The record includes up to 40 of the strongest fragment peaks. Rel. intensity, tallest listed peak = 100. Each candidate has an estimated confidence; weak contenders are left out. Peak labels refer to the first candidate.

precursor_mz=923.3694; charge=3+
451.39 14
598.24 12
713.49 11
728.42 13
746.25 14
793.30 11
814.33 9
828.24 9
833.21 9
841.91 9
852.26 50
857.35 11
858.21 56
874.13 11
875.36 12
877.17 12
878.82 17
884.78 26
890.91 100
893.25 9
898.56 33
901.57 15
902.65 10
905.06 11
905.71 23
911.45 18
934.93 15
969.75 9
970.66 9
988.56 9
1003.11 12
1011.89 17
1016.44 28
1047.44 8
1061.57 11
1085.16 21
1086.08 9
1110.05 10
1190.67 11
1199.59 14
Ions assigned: 451.39 = y3 or y7++; 598.24 = y4; 713.49 = y5; 728.42 = b6-H2O; 746.25 = b6; 814.33 = y6; 833.21 = y13++; 841.91 = y14-H3PO4++; 857.35 = b7-H2O; 875.36 = b7; 877.17 = b14++; 898.56 = y15-H3PO4++; 901.57 = y7; 902.65 = y7 isotope; 988.56 = b8; 1011.89 = y16++; 1016.44 = y8; 1199.59 = y19++
Hits:
#1 ELKDLFELDS(ph)S(ph)EGEDSTDFFER (90%)
Modified residues: phosphorylation on S10 and phosphorylation on S11
Precursor error: +1.3 ppm
Share of listed intensity explained: 35%
Bond coverage: 10 of 21
Order not fixed by the main ion series: E1-K3, D4-F6, S10-E14, F19-R22

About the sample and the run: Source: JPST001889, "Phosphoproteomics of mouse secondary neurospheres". The sample under study is from Mus musculus. Sample conditions: material: secondary neurospheres (neural stem cells). The peptides come from proteins digested with trypsin. Mass spectrometer used: LTQ Orbitrap. The fragment scans are low resolution (about ±0.5 m/z).